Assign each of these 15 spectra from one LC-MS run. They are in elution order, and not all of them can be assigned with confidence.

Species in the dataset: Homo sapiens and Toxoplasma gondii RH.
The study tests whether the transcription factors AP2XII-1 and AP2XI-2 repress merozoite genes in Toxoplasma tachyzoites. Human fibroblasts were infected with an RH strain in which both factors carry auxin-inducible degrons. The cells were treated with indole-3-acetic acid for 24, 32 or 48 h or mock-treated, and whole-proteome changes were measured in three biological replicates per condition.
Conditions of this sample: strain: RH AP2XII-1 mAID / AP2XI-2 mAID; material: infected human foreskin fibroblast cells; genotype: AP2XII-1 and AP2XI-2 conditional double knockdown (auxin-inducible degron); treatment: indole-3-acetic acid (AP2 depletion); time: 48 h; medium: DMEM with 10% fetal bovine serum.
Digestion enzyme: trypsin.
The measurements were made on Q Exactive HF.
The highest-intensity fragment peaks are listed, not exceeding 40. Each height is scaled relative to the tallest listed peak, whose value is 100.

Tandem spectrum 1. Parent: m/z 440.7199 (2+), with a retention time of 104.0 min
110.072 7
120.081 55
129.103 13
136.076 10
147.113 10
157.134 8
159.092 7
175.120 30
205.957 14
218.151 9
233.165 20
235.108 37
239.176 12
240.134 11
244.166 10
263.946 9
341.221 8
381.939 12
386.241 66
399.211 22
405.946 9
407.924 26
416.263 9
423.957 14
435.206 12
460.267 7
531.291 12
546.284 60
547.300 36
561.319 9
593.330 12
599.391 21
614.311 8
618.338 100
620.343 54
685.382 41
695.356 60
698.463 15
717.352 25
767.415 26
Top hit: DFASWVR (confidence 0.98)
Elemental formula: C41H57N11O11
Calculated mass: 879.4239 Da
Bonds covered: 4 of 6
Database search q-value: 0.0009
Observed mass: 879.425 Da
Fragment annotation: 618.338 is y5 | 120.081 is Imm-F | 235.108 is a2 | 547.300 is y4 | 175.120 is y1 | 460.267 is y3 | 159.092 is Imm-W

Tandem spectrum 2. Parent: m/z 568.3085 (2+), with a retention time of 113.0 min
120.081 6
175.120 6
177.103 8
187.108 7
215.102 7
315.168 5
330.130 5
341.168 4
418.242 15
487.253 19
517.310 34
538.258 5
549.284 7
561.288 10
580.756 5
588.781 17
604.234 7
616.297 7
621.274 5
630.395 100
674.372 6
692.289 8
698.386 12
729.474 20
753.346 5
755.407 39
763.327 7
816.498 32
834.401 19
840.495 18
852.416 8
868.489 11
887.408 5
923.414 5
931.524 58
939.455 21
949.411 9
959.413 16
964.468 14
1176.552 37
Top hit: GFDSVIVSVGR (confidence 0.99)
Elemental formula: C50H82N14O16
Calculated mass: 1134.6033 Da
Bonds covered: 6 of 10
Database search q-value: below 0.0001
Observed mass: 1134.602 Da
Fragment annotation: 630.395 is y6 | 931.524 is y9 | 517.310 is y5 | 816.498 is y8 | 418.242 is y4 | 177.103 is a2 | 187.108 is int SV | 120.081 is Imm-F | 175.120 is y1

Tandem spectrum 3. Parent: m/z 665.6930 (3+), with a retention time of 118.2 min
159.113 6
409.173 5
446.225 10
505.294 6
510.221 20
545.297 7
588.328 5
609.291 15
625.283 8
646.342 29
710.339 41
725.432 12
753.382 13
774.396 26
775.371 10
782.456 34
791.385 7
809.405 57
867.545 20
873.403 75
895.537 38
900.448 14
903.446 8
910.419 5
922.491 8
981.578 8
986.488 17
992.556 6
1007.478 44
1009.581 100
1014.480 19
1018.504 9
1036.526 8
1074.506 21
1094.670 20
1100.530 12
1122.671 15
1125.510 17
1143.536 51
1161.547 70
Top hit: KRPTLEGLNIYTVTM[Oxidation]DK (confidence 0.99)
Elemental formula: C87H147N23O28S
Calculated mass: 1994.0507 Da
Bonds covered: 9 of 16
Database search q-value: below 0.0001
Observed mass: 1994.057 Da
Fragment annotation: 1009.581 is b9 | 873.403 is y7 | 809.405 is y7-CH4SO | 710.339 is y6 | 895.537 is b8 | 782.456 is b7 | 646.342 is y6-CH4SO | 1094.670 is a10 | 510.221 is y4 | 867.545 is a8 | 986.488 is y8 | 609.291 is y5 | 1122.671 is b10 | 1100.530 is y9 | 725.432 is b6 | 446.225 is y4-CH4SO | 922.491 is y8-CH4SO | 1036.526 is y9-CH4SO | 545.297 is y5-CH4SO | 505.294 is b9^2 | 992.556 is b9-NH3 | 409.173 is y3
Probable co-eluting peptide: APSGNEWINWR (2+), giving 588.328 is y4 | 903.446 is y6 | 1074.506 is y8 | 1161.547 is y9

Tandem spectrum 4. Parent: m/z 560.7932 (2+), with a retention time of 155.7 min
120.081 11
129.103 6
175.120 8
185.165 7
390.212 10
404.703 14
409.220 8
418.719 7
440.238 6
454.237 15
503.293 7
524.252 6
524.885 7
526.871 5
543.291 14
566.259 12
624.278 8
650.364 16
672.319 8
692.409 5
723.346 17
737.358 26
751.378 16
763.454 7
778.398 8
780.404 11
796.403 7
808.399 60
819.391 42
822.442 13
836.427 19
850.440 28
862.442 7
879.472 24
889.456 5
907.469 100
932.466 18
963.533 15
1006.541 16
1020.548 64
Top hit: GGDQLFLWGK (confidence 0.90)
Elemental formula: C53H77N13O14
Calculated mass: 1119.5713 Da
Bonds covered: 5 of 9
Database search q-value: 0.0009
Observed mass: 1119.572 Da
Fragment annotation: 650.364 is y5 | 1006.541 is y8 | 120.081 is Imm-F | 390.212 is y3 | 763.454 is y6 | 503.293 is y4 | 129.103 is y1-H2O

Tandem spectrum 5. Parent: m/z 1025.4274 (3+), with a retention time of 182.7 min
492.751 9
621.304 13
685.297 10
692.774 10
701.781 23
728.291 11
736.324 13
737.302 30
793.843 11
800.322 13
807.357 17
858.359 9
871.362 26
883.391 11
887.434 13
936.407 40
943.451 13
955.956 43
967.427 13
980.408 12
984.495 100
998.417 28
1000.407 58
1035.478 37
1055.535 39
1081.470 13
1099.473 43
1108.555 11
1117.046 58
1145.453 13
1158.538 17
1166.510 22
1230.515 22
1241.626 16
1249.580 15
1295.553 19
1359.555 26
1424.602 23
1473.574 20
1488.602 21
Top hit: EGGRPAADEDM[Oxidation]QEALEEMVEADEM[Oxidation]YAR (confidence 0.99)
Elemental formula: C123H192N34O52S3
Calculated mass: 3073.2587 Da
Bonds covered: 13 of 26
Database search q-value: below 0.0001
Observed mass: 3073.260 Da
Fragment annotation: 1000.407 is y8 | 1099.473 is y9 | 936.407 is y8-CH4SO | 1035.478 is y9-CH4SO | 737.302 is b14^2 | 998.417 is b10 | 871.362 is y7 | 1359.555 is y11 | 701.781 is b13^2 | 1424.602 is y12-CH4SO | 1166.510 is y10-CH4SO | 1230.515 is y10 | 1488.602 is y12 | 1295.553 is y11-CH4SO | 736.324 is y6-CH4SO | 800.322 is y6 | 1145.453 is b11 | 621.304 is y5-CH4SO | 1081.470 is y9-H2O | 980.408 is b10-H2O | 883.391 is b9 | 793.843 is b15^2 | 728.291 is b14-H2O^2 | 685.297 is y5 | 692.774 is b13-H2O^2 | 858.359 is b16^2

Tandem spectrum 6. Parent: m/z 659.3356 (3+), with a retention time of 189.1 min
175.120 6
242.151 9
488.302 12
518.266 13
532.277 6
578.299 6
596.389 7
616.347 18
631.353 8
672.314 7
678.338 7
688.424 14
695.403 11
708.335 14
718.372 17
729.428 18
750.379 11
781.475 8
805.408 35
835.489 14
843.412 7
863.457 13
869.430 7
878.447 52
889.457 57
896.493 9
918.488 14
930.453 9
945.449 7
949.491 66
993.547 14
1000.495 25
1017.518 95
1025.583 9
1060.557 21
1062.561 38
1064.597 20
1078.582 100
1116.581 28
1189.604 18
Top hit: QLFTMSATVLC[Carbamidomethyl]FMWLK (confidence 0.60)
Observed mass: 1974.985 Da
Fragment annotation: 708.335 is b6 | 242.151 is b2 | 678.338 is y11^2

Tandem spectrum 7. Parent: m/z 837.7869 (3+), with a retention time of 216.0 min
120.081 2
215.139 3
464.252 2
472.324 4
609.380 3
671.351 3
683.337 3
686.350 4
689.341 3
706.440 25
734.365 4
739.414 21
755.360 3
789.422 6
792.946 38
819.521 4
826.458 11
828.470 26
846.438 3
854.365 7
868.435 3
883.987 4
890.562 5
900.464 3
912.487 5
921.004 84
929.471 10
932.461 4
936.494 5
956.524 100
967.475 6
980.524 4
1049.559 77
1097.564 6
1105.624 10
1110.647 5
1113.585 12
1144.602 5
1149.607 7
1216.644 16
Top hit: TLAQWAGQAPSAIFSRPVGAVEVR (confidence 0.90)
Elemental formula: C113H179N33O32
Calculated mass: 2510.3394 Da
Bonds covered: 7 of 23
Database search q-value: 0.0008
Observed mass: 2510.339 Da
Fragment annotation: 956.524 is y19^2 | 921.004 is y18^2 | 1049.559 is y20^2 | 792.946 is y15^2 | 828.470 is y16^2 | 1113.585 is y21^2 | 912.487 is y18-NH3^2 | 883.987 is y17-NH3^2 | 671.351 is b6 | 215.139 is b2 | 120.081 is Imm-F

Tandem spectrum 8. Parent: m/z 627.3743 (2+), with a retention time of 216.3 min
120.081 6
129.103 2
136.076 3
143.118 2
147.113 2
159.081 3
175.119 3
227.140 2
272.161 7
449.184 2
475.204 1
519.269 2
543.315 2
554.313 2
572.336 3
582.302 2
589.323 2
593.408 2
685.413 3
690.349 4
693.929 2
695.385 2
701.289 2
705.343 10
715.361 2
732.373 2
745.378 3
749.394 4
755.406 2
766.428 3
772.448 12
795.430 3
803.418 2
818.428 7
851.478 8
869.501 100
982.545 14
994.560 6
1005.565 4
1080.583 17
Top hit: SALLPSLFHLR (confidence 0.99)
Elemental formula: C59H96N16O14
Calculated mass: 1252.7292 Da
Bonds covered: 6 of 10
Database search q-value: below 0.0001
Observed mass: 1252.734 Da
Fragment annotation: 869.501 is y7 | 772.448 is y6 | 272.161 is b3 | 120.081 is Imm-F | 175.119 is y1 | 572.336 is y4 | 685.413 is y5 | 582.302 is int PSLFH | 695.385 is int PSLFHL

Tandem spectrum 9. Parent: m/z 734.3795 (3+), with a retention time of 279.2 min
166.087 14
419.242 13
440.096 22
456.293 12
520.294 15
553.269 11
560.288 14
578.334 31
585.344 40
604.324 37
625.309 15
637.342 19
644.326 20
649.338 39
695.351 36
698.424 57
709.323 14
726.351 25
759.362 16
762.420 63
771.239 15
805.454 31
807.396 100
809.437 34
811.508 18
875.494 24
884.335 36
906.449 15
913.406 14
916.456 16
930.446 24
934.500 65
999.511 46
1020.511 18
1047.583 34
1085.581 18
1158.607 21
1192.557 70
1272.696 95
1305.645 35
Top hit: [Gln->pyro-Glu]-QKPDLFALLGDNVYAHNFR (confidence 0.90)
Elemental formula: C102H149N27O28
Calculated mass: 2200.1065 Da
Bonds covered: 5 of 18
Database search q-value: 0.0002
Observed mass: 2200.117 Da
Fragment annotation: 807.396 is y6 | 1192.557 is y10 | 695.351 is b6-NH3 | 1305.645 is y11 | 644.326 is y5 | 1020.511 is y8

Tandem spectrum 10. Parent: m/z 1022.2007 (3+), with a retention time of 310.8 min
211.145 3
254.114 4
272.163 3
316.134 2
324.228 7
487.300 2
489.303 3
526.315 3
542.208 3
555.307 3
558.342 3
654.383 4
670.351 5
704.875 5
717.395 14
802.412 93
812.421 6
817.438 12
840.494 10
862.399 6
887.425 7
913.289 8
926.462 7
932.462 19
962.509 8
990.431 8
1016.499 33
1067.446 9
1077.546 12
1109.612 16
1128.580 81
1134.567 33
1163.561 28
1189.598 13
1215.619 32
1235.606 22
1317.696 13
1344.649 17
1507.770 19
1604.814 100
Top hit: LNTFLLHAQAIADAIQESPVDMQAIQAR (confidence 0.90)
Elemental formula: C134H218N38O42S
Calculated mass: 3063.5812 Da
Bonds covered: 9 of 27
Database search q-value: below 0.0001
Observed mass: 3063.580 Da
Fragment annotation: 1128.580 is y10 | 1215.619 is y11 | 932.462 is y8 | 1344.649 is y12 | 1109.612 is b10 | 817.438 is y7 | 704.875 is b13^2 | 558.342 is y5 | 555.307 is b10^2 | 487.300 is y4

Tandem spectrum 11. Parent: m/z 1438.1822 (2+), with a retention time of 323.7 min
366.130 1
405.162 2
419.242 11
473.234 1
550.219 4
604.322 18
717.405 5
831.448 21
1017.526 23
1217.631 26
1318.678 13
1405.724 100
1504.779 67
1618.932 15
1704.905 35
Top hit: TTSDYMQSAADSLVSTSLWNIGQPFR (confidence 0.90)
Elemental formula: C125H191N33O43S
Calculated mass: 2874.3494 Da
Bonds covered: 11 of 25
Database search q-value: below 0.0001
Observed mass: 2874.350 Da
Fragment annotation: 1405.724 is y12 | 1504.779 is y13 | 1704.905 is y15 | 1217.631 is y10 | 1017.526 is y8 | 831.448 is y7 | 604.322 is y5 | 1318.678 is y11 | 419.242 is y3 | 717.405 is y6 | 550.219 is b5-H2O | 405.162 is b4 | 366.130 is int SDY

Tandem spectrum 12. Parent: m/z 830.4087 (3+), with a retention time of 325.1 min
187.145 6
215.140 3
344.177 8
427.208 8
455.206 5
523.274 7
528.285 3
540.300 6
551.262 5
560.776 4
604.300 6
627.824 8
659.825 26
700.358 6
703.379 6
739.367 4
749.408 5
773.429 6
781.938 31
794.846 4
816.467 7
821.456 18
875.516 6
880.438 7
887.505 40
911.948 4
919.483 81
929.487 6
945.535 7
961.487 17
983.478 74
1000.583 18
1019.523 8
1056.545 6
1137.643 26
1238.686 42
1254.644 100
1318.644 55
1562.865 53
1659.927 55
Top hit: GPNWIVEDFLPTHPFFVNM[Oxidation]GR (confidence 0.90)
Elemental formula: C117H165N29O30S
Calculated mass: 2488.1998 Da
Bonds covered: 6 of 20
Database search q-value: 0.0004
Observed mass: 2488.204 Da
Fragment annotation: 1254.644 is y11-CH4SO | 919.483 is y8-CH4SO | 983.478 is y8 | 1318.644 is y11 | 659.825 is y11^2 | 627.824 is y11-CH4SO^2 | 427.208 is a4 | 1056.545 is y9-CH4SO | 551.262 is b5-NH3 | 455.206 is b4 | 560.776 is y9^2 | 911.948 is y15^2 | 739.367 is y6 | 528.285 is int WIVE

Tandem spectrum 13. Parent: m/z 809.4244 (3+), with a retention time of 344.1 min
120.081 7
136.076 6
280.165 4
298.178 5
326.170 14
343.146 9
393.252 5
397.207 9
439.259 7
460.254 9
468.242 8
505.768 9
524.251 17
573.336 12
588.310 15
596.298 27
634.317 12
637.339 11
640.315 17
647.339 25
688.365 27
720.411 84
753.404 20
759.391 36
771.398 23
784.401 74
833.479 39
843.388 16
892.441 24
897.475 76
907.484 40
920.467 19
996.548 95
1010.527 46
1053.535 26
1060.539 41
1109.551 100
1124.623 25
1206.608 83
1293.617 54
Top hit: LSC[Carbamidomethyl]PVTLPLDAAQYIFLTTM[Oxidation]R (confidence 0.90)
Elemental formula: C109H176N26O32S2
Calculated mass: 2425.2385 Da
Bonds covered: 6 of 20
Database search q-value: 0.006
Observed mass: 2425.251 Da
Fragment annotation: 996.548 is y8-CH4SO | 897.475 is y7 | 784.401 is y6 | 1060.539 is y8 | 833.479 is y7-CH4SO | 596.298 is int PLDAAQ | 771.398 is b7 | 753.404 is b7-H2O | 640.315 is b6-H2O | 524.251 is y4 | 326.170 is int PLD | 573.336 is y5-CH4SO | 637.339 is y5 | 343.146 is b3-H2O | 397.207 is int PLDA | 468.242 is int PLDAA | 120.081 is Imm-F | 136.076 is Imm-Y

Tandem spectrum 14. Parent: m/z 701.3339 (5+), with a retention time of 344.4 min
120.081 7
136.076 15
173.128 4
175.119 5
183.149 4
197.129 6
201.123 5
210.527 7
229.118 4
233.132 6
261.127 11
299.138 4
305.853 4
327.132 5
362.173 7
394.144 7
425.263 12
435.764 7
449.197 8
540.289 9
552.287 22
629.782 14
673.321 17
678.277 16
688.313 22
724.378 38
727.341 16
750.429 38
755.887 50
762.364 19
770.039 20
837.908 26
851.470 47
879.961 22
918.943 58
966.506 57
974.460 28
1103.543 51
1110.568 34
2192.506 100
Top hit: M[Oxidation]LTPM[Oxidation]EVAHSFVYQYYYMLHDTPLDLHR (confidence 0.90)
Elemental formula: C160H232N38O45S3
Calculated mass: 3501.6196 Da
Bonds covered: 12 of 27
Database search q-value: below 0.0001
Observed mass: 3501.633 Da
Fragment annotation: 918.943 is y14^2 | 966.506 is y8 | 1103.543 is y9 | 755.887 is y12^2 | 851.470 is y7 | 750.429 is y6 | 974.460 is y15-NH3^2 | 552.287 is y9^2 | 688.313 is b12^2 | 136.076 is Imm-Y | 629.782 is b11-H2O^2 | 425.263 is y3 | 261.127 is b2 | 540.289 is y4 | 120.081 is Imm-F | 362.173 is b3 | 197.129 is b2-CH4SO | 233.132 is a2 | 175.119 is y1 | 201.123 is int EV-CO | 327.132 is int YY | 229.118 is int EV | 299.138 is int YY-CO

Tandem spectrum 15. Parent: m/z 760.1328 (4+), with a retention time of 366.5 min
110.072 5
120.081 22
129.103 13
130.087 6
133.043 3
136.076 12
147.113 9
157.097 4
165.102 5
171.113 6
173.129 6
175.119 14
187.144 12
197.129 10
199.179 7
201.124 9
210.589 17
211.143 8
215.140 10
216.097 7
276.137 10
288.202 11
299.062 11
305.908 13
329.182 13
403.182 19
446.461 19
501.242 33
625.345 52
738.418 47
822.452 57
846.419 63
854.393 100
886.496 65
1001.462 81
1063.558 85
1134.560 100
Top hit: TNC[Carbamidomethyl]RPPQFFQLLSDSIEEHLEALHR (confidence 0.90)
Elemental formula: C133H205N39O41S
Calculated mass: 3036.4876 Da
Bonds covered: 6 of 24
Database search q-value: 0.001
Observed mass: 3036.502 Da
Fragment annotation: 854.393 is b7 | 1001.462 is b8 | 625.345 is y5 | 738.418 is y6 | 501.242 is b8^2 | 120.081 is Imm-F | 403.182 is int LSDS | 175.119 is y1 | 216.097 is b2 | 110.072 is Imm-H | 133.043 is Imm-C(cam)